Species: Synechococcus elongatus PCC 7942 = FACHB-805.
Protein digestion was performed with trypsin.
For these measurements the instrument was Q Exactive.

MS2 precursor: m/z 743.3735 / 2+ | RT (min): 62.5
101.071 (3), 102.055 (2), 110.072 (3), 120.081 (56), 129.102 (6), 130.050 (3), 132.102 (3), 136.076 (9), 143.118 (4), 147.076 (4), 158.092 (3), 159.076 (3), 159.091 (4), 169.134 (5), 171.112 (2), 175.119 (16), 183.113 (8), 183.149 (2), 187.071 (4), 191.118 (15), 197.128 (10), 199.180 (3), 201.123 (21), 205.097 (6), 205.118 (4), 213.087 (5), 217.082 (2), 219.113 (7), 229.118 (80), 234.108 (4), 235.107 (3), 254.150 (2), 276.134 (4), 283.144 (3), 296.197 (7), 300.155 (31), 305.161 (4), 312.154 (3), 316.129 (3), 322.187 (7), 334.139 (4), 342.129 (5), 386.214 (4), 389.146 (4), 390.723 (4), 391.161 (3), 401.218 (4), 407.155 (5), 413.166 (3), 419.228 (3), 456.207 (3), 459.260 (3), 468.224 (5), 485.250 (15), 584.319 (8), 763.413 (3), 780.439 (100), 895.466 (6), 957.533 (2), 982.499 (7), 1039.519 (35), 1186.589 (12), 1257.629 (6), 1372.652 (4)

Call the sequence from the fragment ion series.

The 2+ precursor at m/z 743.3735 corresponds to a neutral mass of 1484.732 Da.

Stepping through the y ions from the C-terminus, beginning from water plus a proton (19.018):
y1 175.119: +156.101 = R
y2 322.187: +147.068 = F
y3 485.250: +163.063 = Y
y4 584.319: +99.069 = V
y6 780.439: +196.120 = a gap that could be P + V
y7 895.466: +115.027 = D
y8 982.499: +87.033 = S
y9 1039.519: +57.020 = G
y10 1186.589: +147.070 = F
y11 1257.629: +71.040 = A
y12 1372.652: +115.023 = D
From the end of the y ladder to the whole peptide (MH+): 113.09 = L/I

b ions in order from the N-terminus, measured from a proton (1.007):
b2 229.118: +228.111 = a gap that could be D + L/I, or E + V, or M + P
b3 300.155: +71.037 = A

These singly charged ions give only part of the sequence: LDAFGSD<196.120>VYFR. L = Leu or Ile.

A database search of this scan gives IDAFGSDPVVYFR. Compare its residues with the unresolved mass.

Gap 196.120 -> PV (196.121)
Peptide mass: 1484.730 Da (calculated).

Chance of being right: 0.99
Annotated peaks: 120.081 -> imm(F), 136.076 -> imm(Y), 158.092 -> y1-NH3, 159.076 -> int(DA-CO), 169.134 -> int(PV-CO), 175.119 -> y1, 187.071 -> int(DA), 191.118 -> int(AF-CO), 197.128 -> int(PV), 201.123 -> a2, 205.097 -> int(FG), 213.087 -> int(DP), 219.113 -> int(AF), 229.118 -> b2, 276.134 -> int(AFG), 296.197 -> int(PVV), 300.155 -> b3, 305.161 -> y2-NH3, 312.154 -> int(DPV), 322.187 -> y2, 334.139 -> int(DAF), 390.723 -> y6++, 391.161 -> int(DAFG), 407.155 -> int(FGSD), 459.260 -> int(PVVY), 468.224 -> y3-NH3, 485.250 -> y3, 584.319 -> y4, 763.413 -> y6-NH3, 780.439 -> y6, 895.466 -> y7, 982.499 -> y8, 1039.519 -> y9, 1186.589 -> y10, 1257.629 -> y11, 1372.652 -> y12